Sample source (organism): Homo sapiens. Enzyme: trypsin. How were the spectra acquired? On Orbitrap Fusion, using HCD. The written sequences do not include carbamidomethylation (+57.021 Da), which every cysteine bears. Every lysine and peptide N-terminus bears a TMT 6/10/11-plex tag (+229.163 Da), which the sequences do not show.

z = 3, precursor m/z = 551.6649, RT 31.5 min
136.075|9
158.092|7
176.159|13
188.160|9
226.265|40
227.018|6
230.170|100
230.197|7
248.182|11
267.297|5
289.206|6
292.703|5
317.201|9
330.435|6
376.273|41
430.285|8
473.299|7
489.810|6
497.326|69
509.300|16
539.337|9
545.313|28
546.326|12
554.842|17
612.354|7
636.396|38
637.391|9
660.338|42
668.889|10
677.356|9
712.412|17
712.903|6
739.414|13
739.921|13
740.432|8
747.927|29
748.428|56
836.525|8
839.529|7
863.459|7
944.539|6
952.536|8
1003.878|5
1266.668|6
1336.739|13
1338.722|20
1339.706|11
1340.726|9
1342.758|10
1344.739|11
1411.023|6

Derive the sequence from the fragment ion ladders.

The neutral mass calculated from the precursor m/z 551.6649 and charge 3+ is 1651.973 Da.

We read the y series from the C-terminus, starting from water plus a proton (19.018):
y1 376.273: +357.255 = K(+229.16)
y2 539.337: +163.064 = Y
y3 636.396: +97.059 = P
Delta mass, final y ion to intact peptide (MH+): 1016.58 = a gap (residues unknown)

b ions, from the N-terminus, starting at a proton (1.007):
b1 317.201: +316.194 = S with the terminal +229.16
b2 430.285: +113.084 = L/I
b3 545.313: +115.028 = D
b4 660.338: +115.025 = D

From b 660.338, y 636.396 and the neutral mass: 357.25 = K(+229.16)

It matches SLDDKPYK, which is 1651.975 Da by calculation. Telling L from I takes more than these masses.

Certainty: high
Interpreted peaks:
136.075 Y immonium
230.170 tag ion
289.206 a1
317.201 b1
376.273 y1
430.285 b2
497.326 y4^2
509.300 b5^2
539.337 y2
545.313 b3
546.326 y5-17^2
554.842 y5^2
612.354 y6^2
636.396 y3
660.338 b4
668.889 y7^2